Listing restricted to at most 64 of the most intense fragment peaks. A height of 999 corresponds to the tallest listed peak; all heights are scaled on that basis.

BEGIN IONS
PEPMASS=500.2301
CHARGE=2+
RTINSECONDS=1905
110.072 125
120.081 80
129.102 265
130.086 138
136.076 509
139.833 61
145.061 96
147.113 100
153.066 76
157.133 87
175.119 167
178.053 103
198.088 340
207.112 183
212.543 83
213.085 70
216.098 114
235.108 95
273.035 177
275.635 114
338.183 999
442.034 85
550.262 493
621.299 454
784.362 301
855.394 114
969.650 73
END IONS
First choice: GSAYAPDYR (0.99)
Modified residues: none
Molecular formula: C44H62N12O15
Monoisotopic mass: 998.4458 Da
Error: -0.1 ppm
Backbone bonds with an ion: 6 of 8
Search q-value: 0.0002
Neutral mass: 998.446 Da
Residues the ladder does not order: G1-S2, P6-D7
Matched peaks: {"y1": 175.119, "y2": 338.183, "y4": 550.262, "y4++": 275.635, "y5": 621.299, "y6": 784.362, "y7": 855.394, "b2": 145.061, "b3": 216.098, "b3-H2O": 198.088, "AY-CO internal": 207.112, "PD internal": 213.085, "AY internal": 235.108, "Imm-Y": 136.076}

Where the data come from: Proteins were cut into peptides with trypsin. The instrument was Q Exactive, and the fragmentation method was HCD.